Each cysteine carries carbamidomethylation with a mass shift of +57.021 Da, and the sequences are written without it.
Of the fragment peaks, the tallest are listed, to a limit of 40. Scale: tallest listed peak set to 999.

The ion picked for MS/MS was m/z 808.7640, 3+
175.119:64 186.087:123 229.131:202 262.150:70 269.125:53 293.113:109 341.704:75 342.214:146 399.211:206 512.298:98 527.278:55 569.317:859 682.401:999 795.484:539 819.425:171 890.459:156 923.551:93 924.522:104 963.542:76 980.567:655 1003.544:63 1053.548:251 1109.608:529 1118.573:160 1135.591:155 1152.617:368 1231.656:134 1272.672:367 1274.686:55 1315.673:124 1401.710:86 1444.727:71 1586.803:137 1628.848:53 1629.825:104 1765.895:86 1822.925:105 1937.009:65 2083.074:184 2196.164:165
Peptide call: GK(carb)LFLGHGAEVYEGQIIGIHSR (prob. 70%); or (carb)-GKLFLGHGAEVYEGQIIGIHSR (prob. 20%)
Measured neutral mass: 2423.270 Da
Peak identities for the first candidate: {"682.401": "y6", "569.317": "y5", "980.567": "y9", "795.484": "y7", "1109.608": "y10", "1152.617": "b11", "1272.672": "y11", "1053.548": "b10", "399.211": "y3", "229.131": "b2", "2083.074": "y19", "2196.164": "y20", "1135.591": "b11-NH3", "342.214": "b3", "1315.673": "b12", "186.087": "internal GQ", "293.113": "internal YE", "1822.925": "y17", "512.298": "y4", "923.551": "y8", "1765.895": "y16", "963.542": "y9-NH3", "341.704": "y6^2+", "1444.727": "b13", "262.150": "y2", "175.119": "y1", "527.278": "b10^2+", "1628.848": "y15"}

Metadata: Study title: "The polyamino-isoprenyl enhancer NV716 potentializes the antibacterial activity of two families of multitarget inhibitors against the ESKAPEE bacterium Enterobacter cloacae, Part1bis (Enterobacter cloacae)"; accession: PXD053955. The sample was prepared from Enterobacter cloacae. Sample details: strain: ATCC 23355; material: cell lysate; extract: streptavidin enrichment of click-labelled proteins. Proteolysis was carried out with trypsin. Run on Q Exactive Plus. Where isotope peaks gave a fragment's charge, it was converted to its singly charged m/z.